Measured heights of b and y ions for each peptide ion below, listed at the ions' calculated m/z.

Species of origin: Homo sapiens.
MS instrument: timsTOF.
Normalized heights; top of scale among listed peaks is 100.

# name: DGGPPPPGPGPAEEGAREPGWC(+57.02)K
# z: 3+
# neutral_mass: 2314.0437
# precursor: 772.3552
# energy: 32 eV
| m/z | I [%] | assignment |
| --- | --- | --- |
| 521.235 | 20.3 | b6 |
| 550.244 | 36.6 | y4 |
| 618.288 | 21.8 | b7 |
| 772.352 | 100.0 | y14++ |
| 772.362 | 51.7 | b9 |
| 883.411 | 27.7 | b19++ |
| 897.915 | 15.6 | y17++ |
| 1043.494 | 17.8 | y20++ |

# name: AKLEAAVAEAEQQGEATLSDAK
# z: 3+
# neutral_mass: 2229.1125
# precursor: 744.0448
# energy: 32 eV
| m/z | I [%] | assignment |
| --- | --- | --- |
| 218.150 | 52.4 | y2 |
| 313.223 | 42.8 | b3 |
| 420.209 | 37.6 | y4 |
| 442.248 | 57.7 | b9++ |
| 442.266 | 54.0 | b4 |
| 477.766 | 64.6 | b10++ |
| 510.254 | 40.7 | y10++ |
| 513.303 | 23.3 | b5 |
| 533.293 | 50.8 | y5 |
| 574.283 | 50.8 | y11++ |
| 584.340 | 33.9 | b6 |
| 606.317 | 30.2 | b12++ |
| 634.341 | 100.0 | y6 |
| 638.804 | 51.9 | y12++ |
| 670.346 | 68.8 | b13++ |
| 674.323 | 73.5 | y13++ |
| 683.409 | 64.0 | b7 |
| 698.857 | 36.0 | b14++ |
| 705.378 | 61.9 | y7 |
| 738.844 | 64.0 | y14++ |
| 754.446 | 36.5 | b8 |
| 763.378 | 95.8 | b15++ |
| 774.363 | 28.6 | y15++ |
| 798.897 | 44.4 | b16++ |
| 834.420 | 27.5 | y8 |
| 849.421 | 40.7 | b17++ |
| 859.416 | 44.4 | y17++ |
| 883.488 | 31.7 | b9 |
| 891.442 | 72.0 | y9 |
| 905.963 | 70.4 | b18++ |
| 954.525 | 32.8 | b10 |
| 1006.992 | 61.4 | b20++ |
| 1019.500 | 44.4 | y10 |
| 1042.511 | 38.6 | b21++ |
| 1083.568 | 41.8 | b11 |
| 1147.559 | 52.4 | y11 |
| 1211.627 | 47.6 | b12 |
| 1276.602 | 15.9 | y12 |
| 1339.685 | 27.5 | b13 |

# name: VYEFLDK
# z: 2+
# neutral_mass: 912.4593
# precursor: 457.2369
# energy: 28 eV
| m/z | I [%] | assignment |
| --- | --- | --- |
| 262.140 | 38.2 | y2 |
| 263.139 | 57.1 | b2 |
| 375.224 | 83.0 | y3 |
| 392.182 | 22.8 | b3 |
| 522.292 | 76.1 | y4 |
| 651.335 | 88.8 | y5 |
| 652.334 | 46.7 | b5 |
| 767.361 | 20.5 | b6 |
| 814.398 | 100.0 | y6 |

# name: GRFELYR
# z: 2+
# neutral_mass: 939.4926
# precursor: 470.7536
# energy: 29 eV
| m/z | I [%] | assignment |
| --- | --- | --- |
| 338.182 | 100.0 | y2 |
| 451.266 | 28.0 | y3 |
| 490.241 | 91.6 | b4 |
| 580.309 | 76.6 | y4 |
| 603.325 | 82.4 | b5 |
| 727.377 | 54.0 | y5 |
| 766.388 | 60.9 | b6 |
| 883.478 | 40.2 | y6 |

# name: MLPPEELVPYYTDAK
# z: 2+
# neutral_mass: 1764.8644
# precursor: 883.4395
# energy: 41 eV
| m/z | I [%] | assignment |
| --- | --- | --- |
| 218.150 | 100.0 | y2 |
| 245.132 | 44.4 | b2 |
| 333.177 | 60.0 | y3 |
| 342.185 | 48.9 | b3 |
| 434.225 | 76.3 | y4 |
| 439.237 | 65.2 | b4 |
| 568.280 | 91.8 | b5 |
| 597.288 | 51.1 | y5 |
| 697.323 | 45.9 | b6 |
| 760.351 | 57.8 | y6 |
| 810.407 | 34.1 | b7 |
| 857.404 | 80.8 | y7 |
| 909.475 | 44.4 | b8 |
| 956.472 | 38.5 | y8 |
| 1069.556 | 31.9 | y9 |
| 1327.642 | 23.0 | y11 |
| 1424.694 | 58.5 | y12 |
| 1433.702 | 54.1 | b12 |
| 1521.747 | 32.6 | y13 |